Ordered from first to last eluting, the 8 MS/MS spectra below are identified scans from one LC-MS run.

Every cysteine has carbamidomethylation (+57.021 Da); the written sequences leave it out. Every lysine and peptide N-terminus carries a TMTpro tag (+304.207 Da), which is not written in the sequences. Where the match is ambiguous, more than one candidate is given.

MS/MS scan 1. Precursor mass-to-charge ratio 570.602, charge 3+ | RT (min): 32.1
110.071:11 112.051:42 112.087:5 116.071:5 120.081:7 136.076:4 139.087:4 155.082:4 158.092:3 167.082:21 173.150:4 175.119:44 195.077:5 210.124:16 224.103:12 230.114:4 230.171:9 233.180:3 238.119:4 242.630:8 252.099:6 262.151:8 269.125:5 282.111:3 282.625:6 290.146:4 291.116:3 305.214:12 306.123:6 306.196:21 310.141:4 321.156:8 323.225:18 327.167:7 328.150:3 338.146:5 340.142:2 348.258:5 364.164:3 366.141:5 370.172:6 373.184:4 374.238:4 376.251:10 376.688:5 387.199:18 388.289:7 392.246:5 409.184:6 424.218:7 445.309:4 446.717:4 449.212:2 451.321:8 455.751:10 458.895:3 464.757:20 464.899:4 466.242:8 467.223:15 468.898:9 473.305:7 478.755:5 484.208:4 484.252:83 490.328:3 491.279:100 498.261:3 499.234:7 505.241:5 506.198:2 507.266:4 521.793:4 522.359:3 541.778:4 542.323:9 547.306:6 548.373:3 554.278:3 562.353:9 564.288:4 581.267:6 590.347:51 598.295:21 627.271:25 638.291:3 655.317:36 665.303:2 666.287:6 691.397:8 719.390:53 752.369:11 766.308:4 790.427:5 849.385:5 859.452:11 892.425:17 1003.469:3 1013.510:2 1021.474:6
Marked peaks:
- y(1) +R, 175.12
- y(2) +D, 290.15
- y(3) +P, 387.20
- y(4) +P, 484.25
- y(4)^2+, 242.63
- y(5) +N, 598.30
- y(6) +G, 655.32
- y(7) +P, 752.37
- y(7)^2+, 376.69
- b(1) +A, 376.25
- b(2) +D, 491.28
- b(3) +V, 590.35
- b(4) +E, 719.39
- b(5) +A, 790.43
- y(1)-NH3, 158.09
- y(3)-NH3, 370.17
- y(4)-H2O, 466.24
- y(4)-NH3, 467.22
- y(5)-NH3, 581.27
- y(6)-NH3, 638.29
- y(9)-H3PO4, 892.43
- y(9)-H3PO4^2+, 446.72
- y(10)-H3PO4, 1021.47
- b(6)-H3PO4, 859.45
- a(1), 348.26
- a(3), 562.35
- a(4), 691.40
- int PG, 155.08
- int PGN, 269.13
- int PPD, 310.14
- imm. R-NH3, 112.09
- whole tag, 305.21
Shortlist:
1. ADVEAS(+79.97)PGNPPDR via the M+1 peak (confidence 0.99)
Share of listed intensity explained: 55%
Protein match: Transmembrane protein 51 (TMEM51, Q9NW97)
Residues whose order the peaks leave open: none

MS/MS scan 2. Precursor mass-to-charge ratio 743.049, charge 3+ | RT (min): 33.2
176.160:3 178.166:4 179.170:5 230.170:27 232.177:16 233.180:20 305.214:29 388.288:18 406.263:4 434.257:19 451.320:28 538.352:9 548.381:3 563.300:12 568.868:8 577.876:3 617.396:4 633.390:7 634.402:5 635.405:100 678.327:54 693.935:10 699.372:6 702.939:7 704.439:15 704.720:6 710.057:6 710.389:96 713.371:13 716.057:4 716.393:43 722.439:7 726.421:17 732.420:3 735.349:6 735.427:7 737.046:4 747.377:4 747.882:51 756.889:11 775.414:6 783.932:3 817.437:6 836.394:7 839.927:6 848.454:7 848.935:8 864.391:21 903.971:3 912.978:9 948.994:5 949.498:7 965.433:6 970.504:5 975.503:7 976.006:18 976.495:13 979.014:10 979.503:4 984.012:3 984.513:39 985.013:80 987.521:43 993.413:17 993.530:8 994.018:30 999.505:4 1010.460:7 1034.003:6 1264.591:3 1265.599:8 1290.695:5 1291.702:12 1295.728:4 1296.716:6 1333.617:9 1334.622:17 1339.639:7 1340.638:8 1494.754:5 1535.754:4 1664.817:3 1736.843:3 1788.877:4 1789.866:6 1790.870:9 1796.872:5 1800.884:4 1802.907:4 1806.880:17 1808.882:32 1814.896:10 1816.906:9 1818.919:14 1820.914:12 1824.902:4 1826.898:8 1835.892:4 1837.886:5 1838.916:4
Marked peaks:
- y(1) +K, 451.32
- y(2) +S, 538.35
- y(3) +P, 635.41
- y(8)^2+, 775.41
- b(1) +E, 434.26
- b(2) +E, 563.30
- b(3) +D, 678.33
- b(4) +G, 735.35
- b(5) +E, 864.39
- b(7)^2+ +EK, 713.37
- y(3)-H2O, 617.40
- y(5)-H3PO4^2+, 568.87
- y(6)-H3PO4^2+, 633.39
- y(8)-H3PO4^2+, 726.42
- y(9)-H3PO4^2+, 783.93
- y(10)-H3PO4^2+, 848.45
- b(8)-H3PO4, 1494.75
- b(8)-H3PO4^2+, 747.88
- b(9)-H2O^2+, 836.39
- b(10)-H3PO4^2+, 839.93
- a(1), 406.26
- precursor-H3PO4^3+, 710.39
- precursor-H2O^3+, 737.05
- whole tag, 305.21
Shortlist:
1. EEDGEEKS(+79.97)PSK (confidence 0.99)
Share of listed intensity explained: 39%
Protein match: Interleukin enhancer-binding factor 3 (ILF3, Q12906)
Residues whose order the peaks leave open: E6-K7

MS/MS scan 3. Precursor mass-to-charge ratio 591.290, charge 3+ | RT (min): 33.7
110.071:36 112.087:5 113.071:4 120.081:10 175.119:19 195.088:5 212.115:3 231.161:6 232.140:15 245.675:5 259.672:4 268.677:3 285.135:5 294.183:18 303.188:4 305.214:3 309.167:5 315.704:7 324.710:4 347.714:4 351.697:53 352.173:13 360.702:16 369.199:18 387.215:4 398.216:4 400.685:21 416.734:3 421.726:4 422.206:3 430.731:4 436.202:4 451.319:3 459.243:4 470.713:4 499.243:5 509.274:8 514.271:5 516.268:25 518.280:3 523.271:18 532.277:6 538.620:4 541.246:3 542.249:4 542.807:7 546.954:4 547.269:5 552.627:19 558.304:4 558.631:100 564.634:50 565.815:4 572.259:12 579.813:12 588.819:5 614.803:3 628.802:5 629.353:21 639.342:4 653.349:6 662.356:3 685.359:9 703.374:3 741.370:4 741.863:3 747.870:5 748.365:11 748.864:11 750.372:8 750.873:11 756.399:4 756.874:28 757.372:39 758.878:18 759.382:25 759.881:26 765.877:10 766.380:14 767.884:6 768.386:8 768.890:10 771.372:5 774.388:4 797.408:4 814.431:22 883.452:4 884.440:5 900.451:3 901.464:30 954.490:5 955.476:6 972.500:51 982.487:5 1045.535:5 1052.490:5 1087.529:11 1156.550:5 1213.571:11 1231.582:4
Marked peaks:
- y(1) +R, 175.12
- y(2) +G, 232.14
- y(3) +H, 369.20
- y(4) +F, 516.27
- y(5) +L, 629.35
- y(7) +GQ, 814.43
- y(8) +S, 901.46
- y(9) +A, 972.50
- y(10) +D, 1087.53
- b(1)^2+ +R, 231.16
- b(2)^2+ +G, 259.67
- b(4)^2+ +S(+79.97)D, 400.69
- b(5)^2+ +A, 436.20
- b(8)^2+ +SGQ, 572.26
- b(9)^2+ +L, 628.80
- y(3)-NH3, 352.17
- y(4)-NH3, 499.24
- y(7)-NH3, 797.41
- y(8)-H2O, 883.45
- y(8)-NH3, 884.44
- y(9)-H2O, 954.49
- y(9)-NH3, 955.48
- y(11)-H3PO4, 1156.55
- y(12)-H3PO4, 1213.57
- b(3)-H3PO4^2+, 294.18
- b(4)-H3PO4^2+, 351.70
- b(5)-H3PO4^2+, 387.22
- b(6)-H3PO4^2+, 430.73
- b(6)-H2O^2+, 470.71
- b(7)-H3PO4^2+, 459.24
- b(8)-H3PO4, 1045.54
- b(8)-H3PO4^2+, 523.27
- b(9)-H3PO4^2+, 579.81
- b(10)-H3PO4^2+, 653.35
- precursor-H3PO4^3+, 558.63
- int HG, 195.09
- int FH, 285.14
- int LFH, 398.22
- imm. H, 110.07
- imm. R-NH3, 112.09
- imm. F, 120.08
- whole tag, 305.21
Shortlist:
1. RGS(+79.97)DASGQLFHGR (confidence 0.99)
Share of listed intensity explained: 56%
Protein match: 1-phosphatidylinositol 4,5-bisphosphate phosphodiesterase gamma-1 (PLCG1, P19174)
Residues whose order the peaks leave open: G7-Q8

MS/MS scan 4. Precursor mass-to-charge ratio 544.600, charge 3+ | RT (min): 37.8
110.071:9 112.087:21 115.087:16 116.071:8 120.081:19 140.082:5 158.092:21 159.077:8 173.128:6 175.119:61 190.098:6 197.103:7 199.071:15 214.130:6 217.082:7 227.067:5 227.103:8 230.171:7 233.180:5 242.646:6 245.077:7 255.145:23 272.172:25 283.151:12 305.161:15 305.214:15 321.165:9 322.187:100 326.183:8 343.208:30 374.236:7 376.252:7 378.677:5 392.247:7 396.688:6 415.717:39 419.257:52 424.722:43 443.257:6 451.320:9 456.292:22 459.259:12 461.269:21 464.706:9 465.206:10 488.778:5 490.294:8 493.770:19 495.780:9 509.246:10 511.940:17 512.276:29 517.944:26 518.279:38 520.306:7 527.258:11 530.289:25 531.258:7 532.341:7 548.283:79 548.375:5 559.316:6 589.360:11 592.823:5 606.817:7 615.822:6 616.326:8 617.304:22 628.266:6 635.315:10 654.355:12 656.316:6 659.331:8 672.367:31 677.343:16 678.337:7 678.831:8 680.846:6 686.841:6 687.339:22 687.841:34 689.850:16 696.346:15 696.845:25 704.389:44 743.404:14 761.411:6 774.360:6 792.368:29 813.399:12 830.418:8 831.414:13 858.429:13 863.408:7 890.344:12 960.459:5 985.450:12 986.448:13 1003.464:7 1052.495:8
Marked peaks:
- y(1) +R, 175.12
- y(2) +F, 322.19
- y(4) +PE, 548.28
- y(7)^2+ +GRS(+79.97), 464.71
- b(1) +N, 419.26
- b(2) +I, 532.34
- b(3) +G, 589.36
- b(4) +D, 704.39
- b(5) +G, 761.41
- b(6)^2+ +R, 459.26
- y(1)-NH3, 158.09
- y(2)-NH3, 305.16
- y(4)-NH3, 531.26
- y(5)-H3PO4, 617.30
- y(7)-H3PO4, 830.42
- y(7)-H3PO4^2+, 415.72
- b(5)-H2O, 743.40
- b(7)-H3PO4^2+, 493.77
- b(9)-H3PO4^2+, 606.82
- precursor-H3PO4^3+, 511.94
- imm. R-NH3, 112.09
- imm. F, 120.08
- whole tag, 305.21
- y(7)^2+ iso1, 465.21
- precursor-H3PO4^3+ iso1, 512.28
Shortlist:
1. NIGDGRS(+79.97)PEFR (confidence 0.99)
Share of listed intensity explained: 41%
Protein match: Beta-catenin-like protein 1 (CTNNBL1, Q8WYA6)
Residues whose order the peaks leave open: P8-E9

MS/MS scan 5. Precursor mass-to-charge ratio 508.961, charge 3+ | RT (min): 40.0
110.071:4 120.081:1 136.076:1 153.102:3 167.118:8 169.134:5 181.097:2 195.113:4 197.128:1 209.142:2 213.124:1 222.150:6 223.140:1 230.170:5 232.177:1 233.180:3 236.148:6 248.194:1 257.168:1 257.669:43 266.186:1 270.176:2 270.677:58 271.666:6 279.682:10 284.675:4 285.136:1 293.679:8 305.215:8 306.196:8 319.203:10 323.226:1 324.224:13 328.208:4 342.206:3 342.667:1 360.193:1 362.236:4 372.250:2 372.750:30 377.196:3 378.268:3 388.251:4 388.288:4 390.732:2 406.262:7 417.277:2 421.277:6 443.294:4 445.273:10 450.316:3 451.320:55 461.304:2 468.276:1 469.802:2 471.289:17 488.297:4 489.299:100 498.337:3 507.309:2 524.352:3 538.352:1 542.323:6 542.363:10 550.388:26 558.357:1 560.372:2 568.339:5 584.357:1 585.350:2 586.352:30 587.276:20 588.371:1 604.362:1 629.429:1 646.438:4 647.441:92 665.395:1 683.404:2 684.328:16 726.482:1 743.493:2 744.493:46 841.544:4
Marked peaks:
- y(1) +K, 451.32
- y(2) +V, 550.39
- y(3) +P, 647.44
- y(3)^2+, 324.22
- y(4) +P, 744.49
- y(4)^2+, 372.75
- y(5) +P, 841.54
- y(5)^2+, 421.28
- y(6)^2+ +P, 469.80
- b(1) +T, 406.26
- b(2) +T(+79.97), 587.28
- b(3) +P, 684.33
- y(3)-H2O, 629.43
- y(4)-H2O, 726.48
- b(2)-H3PO4, 489.30
- b(3)-H3PO4, 586.35
- b(4)-H3PO4, 683.40
- a(1), 378.27
- int PP-CO, 167.12
- int PV-CO, 169.13
- int PP, 195.11
- int PV, 197.13
- whole tag, 305.22
Shortlist:
1. TT(+79.97)PPPPVK (confidence 0.95)
Share of listed intensity explained: 61%
Protein match: NCK-interacting protein with SH3 domain (NCKIPSD, Q9NZQ3)
Residues whose order the peaks leave open: none

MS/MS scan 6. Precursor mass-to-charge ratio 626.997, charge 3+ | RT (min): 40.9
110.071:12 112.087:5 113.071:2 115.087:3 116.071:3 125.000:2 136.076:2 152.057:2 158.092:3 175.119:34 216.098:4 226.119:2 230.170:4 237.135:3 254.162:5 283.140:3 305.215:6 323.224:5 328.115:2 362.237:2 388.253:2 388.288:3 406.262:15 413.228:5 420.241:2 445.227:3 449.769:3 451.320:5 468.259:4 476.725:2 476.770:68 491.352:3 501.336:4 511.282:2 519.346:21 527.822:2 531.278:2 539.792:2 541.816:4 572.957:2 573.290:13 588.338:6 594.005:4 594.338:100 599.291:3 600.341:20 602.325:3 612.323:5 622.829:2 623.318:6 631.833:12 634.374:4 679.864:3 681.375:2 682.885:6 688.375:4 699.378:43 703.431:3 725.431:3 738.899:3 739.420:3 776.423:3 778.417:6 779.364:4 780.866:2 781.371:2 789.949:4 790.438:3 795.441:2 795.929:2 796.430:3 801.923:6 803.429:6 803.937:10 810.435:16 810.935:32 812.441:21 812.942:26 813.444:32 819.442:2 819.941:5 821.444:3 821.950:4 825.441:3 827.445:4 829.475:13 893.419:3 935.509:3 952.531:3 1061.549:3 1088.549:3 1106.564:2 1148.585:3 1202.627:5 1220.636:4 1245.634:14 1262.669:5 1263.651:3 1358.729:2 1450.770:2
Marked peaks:
- y(1) +R, 175.12
- y(5), 602.33
- y(6) +P, 699.38
- y(8) +PR, 952.53
- y(8)^2+, 476.77
- b(1) +T, 406.26
- b(2) +L, 519.35
- b(4) +PS, 703.43
- y(1)-NH3, 158.09
- y(8)-NH3, 935.51
- y(8)-NH3^2+, 468.26
- y(9)-H3PO4^2+, 511.28
- y(10)-H3PO4^2+, 539.79
- y(12)-H3PO4, 1262.67
- y(12)-H3PO4^2+, 631.83
- y(13)-H3PO4^2+, 688.38
- b(2)-H2O, 501.34
- b(6)-H3PO4, 829.48
- b(8)-H3PO4^2+, 541.82
- b(11)-H3PO4^2+, 682.89
- b(12)-H3PO4^2+, 739.42
- a(2), 491.35
- precursor-H3PO4^3+, 594.34
- int PR, 254.16
- int PGQ, 283.14
- imm. R-NH3, 112.09
- whole tag, 305.22
Shortlist:
1. TLPSGS(+79.97)PRPGQLER (confidence 0.99)
Share of listed intensity explained: 49%
Protein match: Unconventional myosin-IXb (MYO9B, Q13459)
Residues whose order the peaks leave open: P3-S4, G5-S6, P7-R8, G10-E13

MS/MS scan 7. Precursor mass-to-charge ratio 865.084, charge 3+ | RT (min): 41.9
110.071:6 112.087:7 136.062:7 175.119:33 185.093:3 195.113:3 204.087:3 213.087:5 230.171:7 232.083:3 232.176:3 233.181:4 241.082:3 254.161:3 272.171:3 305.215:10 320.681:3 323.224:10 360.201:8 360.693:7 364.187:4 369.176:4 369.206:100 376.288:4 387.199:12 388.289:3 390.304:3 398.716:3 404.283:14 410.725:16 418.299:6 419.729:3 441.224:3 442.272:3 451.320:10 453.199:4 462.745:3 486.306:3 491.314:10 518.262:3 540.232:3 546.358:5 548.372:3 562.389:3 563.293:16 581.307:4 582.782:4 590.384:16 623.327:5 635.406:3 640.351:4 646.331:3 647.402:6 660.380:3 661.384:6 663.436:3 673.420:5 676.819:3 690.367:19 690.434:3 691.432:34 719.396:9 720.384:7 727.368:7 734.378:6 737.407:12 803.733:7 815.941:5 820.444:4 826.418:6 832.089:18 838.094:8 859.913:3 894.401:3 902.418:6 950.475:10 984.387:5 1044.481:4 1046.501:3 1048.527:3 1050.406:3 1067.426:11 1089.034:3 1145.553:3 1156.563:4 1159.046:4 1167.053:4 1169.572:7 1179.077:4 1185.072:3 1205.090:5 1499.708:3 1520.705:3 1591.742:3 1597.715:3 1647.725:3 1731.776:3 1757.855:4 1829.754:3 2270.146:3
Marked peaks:
- y(1) +R, 175.12
- y(3) +PD, 387.20
- y(5) +PR, 640.35
- y(5)^2+, 320.68
- y(6) +P, 737.41
- y(6)^2+, 369.21
- b(1) +V, 404.28
- b(2) +S, 491.31
- b(3) +V, 590.38
- b(4) +T, 691.43
- y(5)-NH3, 623.33
- y(6)-H2O, 719.40
- y(6)-NH3, 720.38
- y(6)-H2O^2+, 360.20
- y(6)-NH3^2+, 360.69
- y(7)-H3PO4, 820.44
- y(7)-H3PO4^2+, 410.73
- y(16)-H3PO4^2+, 902.42
- b(4)-H2O, 673.42
- b(14)-H3PO4, 1757.86
- a(1), 376.29
- a(3), 562.39
- a(4), 663.44
- precursor-H3PO4^3+, 832.09
- int PD-CO, 185.09
- int PP, 195.11
- int PD, 213.09
- int PR, 254.16
- int PPEE, 453.20
- int PPEES, 540.23
- int PPRPD, 563.29
- imm. R-NH3, 112.09
- whole tag, 305.22
Shortlist:
1. VSVTPPEESQNSDT(+79.97)PPRPDR via the M+1 peak (confidence 0.90)
Share of listed intensity explained: 56%
Protein match: Tyrosine-protein phosphatase non-receptor type 12 (PTPN12, Q05209)
Residues whose order the peaks leave open: P5-T14, P16-R17, P18-D19

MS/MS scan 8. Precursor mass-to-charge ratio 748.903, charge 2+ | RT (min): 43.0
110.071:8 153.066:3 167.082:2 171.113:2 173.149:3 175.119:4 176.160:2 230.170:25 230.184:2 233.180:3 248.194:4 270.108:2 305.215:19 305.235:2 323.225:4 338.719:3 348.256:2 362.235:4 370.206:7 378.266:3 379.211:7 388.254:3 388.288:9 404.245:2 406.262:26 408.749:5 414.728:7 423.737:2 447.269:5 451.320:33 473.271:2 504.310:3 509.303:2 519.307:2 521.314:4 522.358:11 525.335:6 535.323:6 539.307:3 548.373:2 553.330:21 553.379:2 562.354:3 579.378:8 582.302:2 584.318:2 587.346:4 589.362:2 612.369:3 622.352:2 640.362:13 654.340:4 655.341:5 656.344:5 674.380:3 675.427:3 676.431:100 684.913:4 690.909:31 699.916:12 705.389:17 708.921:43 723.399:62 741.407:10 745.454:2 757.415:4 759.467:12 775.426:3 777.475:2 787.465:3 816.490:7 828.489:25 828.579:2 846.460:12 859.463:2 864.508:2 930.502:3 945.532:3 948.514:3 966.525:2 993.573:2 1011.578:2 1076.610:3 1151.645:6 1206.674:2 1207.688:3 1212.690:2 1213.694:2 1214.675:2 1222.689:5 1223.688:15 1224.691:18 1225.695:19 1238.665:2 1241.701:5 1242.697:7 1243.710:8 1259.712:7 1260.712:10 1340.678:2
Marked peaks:
- y(1) +K, 451.32
- y(2) +A, 522.36
- y(3) +G, 579.38
- y(4) +P, 676.43
- y(4)^2+, 338.72
- b(1) +T, 406.26
- b(2) +F, 553.33
- b(3) +S, 640.36
- y(3)-NH3, 562.35
- y(5)-H3PO4, 759.47
- y(7)-H3PO4, 993.57
- b(2)-H2O, 535.32
- b(3)-H2O, 622.35
- b(4)-H3PO4, 723.40
- b(7)-H3PO4, 948.51
- a(1), 378.27
- a(2), 525.34
- a(3), 612.37
- precursor-H3PO4^2+, 699.92
- whole tag, 305.22
Shortlist:
1. TFST(+79.97)PGAK (confidence 0.98)
Share of listed intensity explained: 43%
Protein match: Neuroblast differentiation-associated protein AHNAK (AHNAK, Q09666)
Residues whose order the peaks leave open: none

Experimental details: This one is from Homo sapiens. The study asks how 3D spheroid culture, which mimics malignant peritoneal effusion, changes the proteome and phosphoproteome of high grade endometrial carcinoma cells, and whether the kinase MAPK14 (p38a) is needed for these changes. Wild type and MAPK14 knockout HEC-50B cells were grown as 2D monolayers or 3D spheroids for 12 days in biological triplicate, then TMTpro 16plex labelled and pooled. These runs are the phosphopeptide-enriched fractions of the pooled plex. Sample details: strain: HEC-50B; material: cells; time: 12 days culture; extract: phosphopeptides (Fe-NTA enrichment); mixed conditions: wild type and MAPK14 knockout, 2D monolayer and 3D spheroid; fraction: 2. Proteolytic enzyme: trypsin. These are HCD spectra acquired on Orbitrap Exploris 480.